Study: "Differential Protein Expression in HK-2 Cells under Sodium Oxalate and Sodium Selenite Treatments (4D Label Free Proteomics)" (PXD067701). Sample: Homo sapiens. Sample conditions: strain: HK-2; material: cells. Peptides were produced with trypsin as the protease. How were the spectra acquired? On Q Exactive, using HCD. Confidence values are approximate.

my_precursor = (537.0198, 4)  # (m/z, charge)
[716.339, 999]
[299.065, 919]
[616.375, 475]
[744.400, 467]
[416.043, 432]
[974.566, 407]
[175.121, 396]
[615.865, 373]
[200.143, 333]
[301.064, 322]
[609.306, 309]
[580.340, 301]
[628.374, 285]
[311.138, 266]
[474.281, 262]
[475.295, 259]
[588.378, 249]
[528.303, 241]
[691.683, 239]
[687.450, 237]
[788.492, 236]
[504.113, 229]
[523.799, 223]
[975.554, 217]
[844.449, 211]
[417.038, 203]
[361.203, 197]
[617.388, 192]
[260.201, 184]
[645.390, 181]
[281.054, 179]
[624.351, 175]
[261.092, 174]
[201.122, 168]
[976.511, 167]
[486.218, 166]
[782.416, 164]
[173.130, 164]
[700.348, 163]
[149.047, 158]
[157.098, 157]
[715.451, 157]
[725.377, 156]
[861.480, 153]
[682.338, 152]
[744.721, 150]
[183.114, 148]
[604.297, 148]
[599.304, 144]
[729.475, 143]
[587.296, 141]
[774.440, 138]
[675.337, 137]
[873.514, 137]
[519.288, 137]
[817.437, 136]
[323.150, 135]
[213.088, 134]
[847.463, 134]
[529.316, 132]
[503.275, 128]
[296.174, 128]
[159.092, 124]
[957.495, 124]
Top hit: ANHYITPMMELKPNAGSDR (confidence 0.90)
PTMs: none; Molecular formula: C91H145N27O29S2; Calculated monoisotopic mass: 2144.0143 Da; Precursor error: +16.7 ppm; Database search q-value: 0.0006; Organism: Homo sapiens; Precursor neutral mass: 2144.050 Da; Termini: one end was not made by the enzyme
Fragment annotation: 716.339 y7; 175.121 y1; 609.306 y11^2+; 486.218 b4; 700.348 b6; 682.338 b6-H2O; 599.304 b5; 323.150 b3